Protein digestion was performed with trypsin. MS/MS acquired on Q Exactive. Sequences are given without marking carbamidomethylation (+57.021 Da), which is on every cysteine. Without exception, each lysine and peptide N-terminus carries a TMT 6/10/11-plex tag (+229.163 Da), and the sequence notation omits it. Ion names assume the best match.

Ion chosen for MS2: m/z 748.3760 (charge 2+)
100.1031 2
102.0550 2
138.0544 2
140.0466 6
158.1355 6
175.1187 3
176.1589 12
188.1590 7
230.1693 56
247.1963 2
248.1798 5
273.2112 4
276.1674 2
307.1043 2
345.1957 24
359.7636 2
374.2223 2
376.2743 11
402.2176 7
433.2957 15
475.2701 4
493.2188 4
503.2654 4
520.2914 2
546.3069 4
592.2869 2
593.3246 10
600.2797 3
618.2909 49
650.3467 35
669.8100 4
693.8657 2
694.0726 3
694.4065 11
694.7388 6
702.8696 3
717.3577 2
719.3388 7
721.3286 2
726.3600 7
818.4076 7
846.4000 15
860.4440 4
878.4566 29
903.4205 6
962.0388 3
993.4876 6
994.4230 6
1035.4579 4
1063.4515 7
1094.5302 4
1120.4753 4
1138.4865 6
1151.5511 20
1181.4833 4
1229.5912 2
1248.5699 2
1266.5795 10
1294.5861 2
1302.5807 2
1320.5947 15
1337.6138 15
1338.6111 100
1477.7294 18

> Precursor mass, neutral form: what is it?
Using (m/z − 1.00728) × 2, the mass is 1494.737 Da.

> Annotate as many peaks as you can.
376.27 y1; 433.30 y2; 593.32 y3; 650.35 y4; 878.46 y6; 993.49 y7; 1094.53 y8; 1151.55 y9; 345.20 b1; 402.22 b2; 503.27 b3; 618.29 b4; 846.40 b6; 903.42 b7; 1063.45 b8; 1120.48 b9; 860.44 y6-H2O; 600.28 b4-H2O; 374.22 a2; 475.27 a3; 818.41 a6; 1035.46 a8; 102.06 imm. E; 230.17 cleaved tag

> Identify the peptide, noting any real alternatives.
DGTDEVGCGK
Match probability: 99%
Not ruled out: none found

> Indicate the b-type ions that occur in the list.
b1, b2, b3, b4, b6, b7, b8 and b9.